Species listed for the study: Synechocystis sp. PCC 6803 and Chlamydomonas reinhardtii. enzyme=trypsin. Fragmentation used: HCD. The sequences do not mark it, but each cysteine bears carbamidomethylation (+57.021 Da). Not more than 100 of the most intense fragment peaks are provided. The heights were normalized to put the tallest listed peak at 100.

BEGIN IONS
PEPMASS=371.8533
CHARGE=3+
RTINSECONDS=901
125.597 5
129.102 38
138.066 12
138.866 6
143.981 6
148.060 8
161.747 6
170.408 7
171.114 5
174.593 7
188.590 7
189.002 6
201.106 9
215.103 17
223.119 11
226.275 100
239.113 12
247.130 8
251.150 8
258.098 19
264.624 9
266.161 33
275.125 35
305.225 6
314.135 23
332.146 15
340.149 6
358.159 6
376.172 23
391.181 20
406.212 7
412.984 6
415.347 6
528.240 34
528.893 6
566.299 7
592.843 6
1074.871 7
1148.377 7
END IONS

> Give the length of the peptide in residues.
9 residues long.

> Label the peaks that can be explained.
148.060 y_1 +E; 391.181 y_3 +KD; 528.240 y_4 +H; 264.624 y_4++; 275.125 b_2 +HH; 138.066 b_2++; 376.172 b_3 +T; 188.590 b_3++; 358.159 b_3-H2O; 247.130 a_2

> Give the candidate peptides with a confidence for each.
HHTPLHKDE
Chance of being right: 0.99
Alternatives: n/a

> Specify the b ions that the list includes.
b2 and b3.

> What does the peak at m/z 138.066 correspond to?
The peak at m/z 138.066 is b_2++: the first 2 residues (HH), charge 2+.

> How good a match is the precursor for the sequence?
Using the theoretical m/z of 371.8527, one obtains an error of +1.6 ppm.

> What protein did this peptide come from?
Uncharacterized protein (CHLRE_09g388200v5, A8IZK3, Chlamydomonas reinhardtii), residues 222 to 230.